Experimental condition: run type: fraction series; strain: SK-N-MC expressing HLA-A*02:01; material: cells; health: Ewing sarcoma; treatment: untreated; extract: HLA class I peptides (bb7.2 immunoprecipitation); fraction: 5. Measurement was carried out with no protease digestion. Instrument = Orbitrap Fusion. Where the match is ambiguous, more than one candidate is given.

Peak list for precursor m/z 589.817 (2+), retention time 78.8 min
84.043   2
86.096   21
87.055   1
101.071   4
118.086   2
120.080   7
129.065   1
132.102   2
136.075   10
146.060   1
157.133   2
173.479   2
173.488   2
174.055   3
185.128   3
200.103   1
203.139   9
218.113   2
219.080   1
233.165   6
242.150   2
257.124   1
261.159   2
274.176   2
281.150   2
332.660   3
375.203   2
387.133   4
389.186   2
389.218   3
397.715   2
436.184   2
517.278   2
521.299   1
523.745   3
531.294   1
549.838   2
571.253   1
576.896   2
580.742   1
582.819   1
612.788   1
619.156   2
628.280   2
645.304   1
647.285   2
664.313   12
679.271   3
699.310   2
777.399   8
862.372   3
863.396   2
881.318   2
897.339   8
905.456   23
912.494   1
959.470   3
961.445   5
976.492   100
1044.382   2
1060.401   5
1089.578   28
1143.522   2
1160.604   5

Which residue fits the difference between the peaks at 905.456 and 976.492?
A difference of 71.036 is observed; it matches alanine (A), residue mass 71.037.

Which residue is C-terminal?
Alanine (A)

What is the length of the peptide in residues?
Residue count: 10.

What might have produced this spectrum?
FIQQM[Oxidation]LQALA (prob. 99%)

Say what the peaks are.
imm(Q-NH3) at 84.043, imm(L/I) at 86.096, imm(Q) at 101.071, imm(F) at 120.080, y2-H2O at 185.128, int QA at 200.103, y2 at 203.139, a2 at 233.165, int IQ at 242.150, int QQ at 257.124, b2 at 261.159, y3 at 274.176, int QM[Oxidation]L at 389.186, b3 at 389.218, b4 at 517.278, b5-NH3 at 647.285, b5 at 664.313, b6 at 777.399, b7 at 905.456, b8-CH4SO at 912.494, b8-NH3 at 959.470, b8 at 976.492, b9 at 1089.578

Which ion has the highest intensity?
You are looking at b8 at m/z 976.492, which corresponds to the first 8 residues (FIQQMLQA), charge 1+.

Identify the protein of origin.
Ubiquilin-1 (UBQLN1, Q9UMX0), residues 525 to 534.

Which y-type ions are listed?
y2 and y3.

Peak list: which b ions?
b2, b3, b4, b5, b6, b7, b8 and b9.